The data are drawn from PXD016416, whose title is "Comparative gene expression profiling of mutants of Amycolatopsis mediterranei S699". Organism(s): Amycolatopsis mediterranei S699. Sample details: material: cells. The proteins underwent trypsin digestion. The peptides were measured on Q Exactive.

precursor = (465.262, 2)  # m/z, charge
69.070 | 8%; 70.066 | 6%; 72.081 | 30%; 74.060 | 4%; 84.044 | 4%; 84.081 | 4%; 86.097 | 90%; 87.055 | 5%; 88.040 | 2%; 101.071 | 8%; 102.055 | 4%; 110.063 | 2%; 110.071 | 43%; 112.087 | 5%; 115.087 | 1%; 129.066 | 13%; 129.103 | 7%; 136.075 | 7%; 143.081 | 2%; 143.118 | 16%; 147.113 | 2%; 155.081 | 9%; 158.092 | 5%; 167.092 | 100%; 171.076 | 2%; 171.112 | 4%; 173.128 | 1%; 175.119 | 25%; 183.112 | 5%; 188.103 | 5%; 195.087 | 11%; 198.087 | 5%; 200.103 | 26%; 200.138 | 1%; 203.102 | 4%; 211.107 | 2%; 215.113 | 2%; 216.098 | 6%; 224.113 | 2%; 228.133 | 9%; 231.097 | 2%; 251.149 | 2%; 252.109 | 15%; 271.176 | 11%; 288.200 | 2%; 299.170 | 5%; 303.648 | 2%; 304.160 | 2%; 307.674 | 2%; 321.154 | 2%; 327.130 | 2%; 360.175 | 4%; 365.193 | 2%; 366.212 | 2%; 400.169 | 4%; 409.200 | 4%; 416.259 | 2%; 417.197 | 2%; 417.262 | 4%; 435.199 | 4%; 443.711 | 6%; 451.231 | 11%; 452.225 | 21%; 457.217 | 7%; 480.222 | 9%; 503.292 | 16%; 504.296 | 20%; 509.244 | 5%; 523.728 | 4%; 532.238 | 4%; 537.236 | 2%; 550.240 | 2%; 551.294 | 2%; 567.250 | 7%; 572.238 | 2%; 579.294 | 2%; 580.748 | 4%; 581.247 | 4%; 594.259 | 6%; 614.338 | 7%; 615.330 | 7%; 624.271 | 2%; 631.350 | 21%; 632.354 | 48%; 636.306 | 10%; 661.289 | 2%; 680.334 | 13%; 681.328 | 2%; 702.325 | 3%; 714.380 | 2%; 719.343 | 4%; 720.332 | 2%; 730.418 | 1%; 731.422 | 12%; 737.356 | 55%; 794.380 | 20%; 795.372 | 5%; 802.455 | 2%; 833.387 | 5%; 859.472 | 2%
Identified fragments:
- 175.119: y1+
- 288.200: y2+
- 416.259: y3+
- 503.292: y4+
- 631.350: y5+
- 730.418: y6+
- 129.066: b2+
- 200.103: b3+
- 299.170: b4+
- 158.092: y1-NH3+
- 271.176: y2-NH3+
- 101.071: a2+
- 228.133: internal GAV
- 72.081: imm(V)
- 84.044: imm(Q-NH3)
- 86.097: imm(L/I)
- 112.087: imm(R-NH3)
Hits:
* AGAVQSQIR, near certain
Monoisotopic mass: 928.5090 Da; Matched intensity: 30%; Backbone bonds with an ion: 7 of 8; Source protein: Peptidase M16 (RAM_05845, A0A9R0NSA7); Position in protein: 265-273; Organism: Amycolatopsis mediterranei; Order not shown by the fragments: A1-G2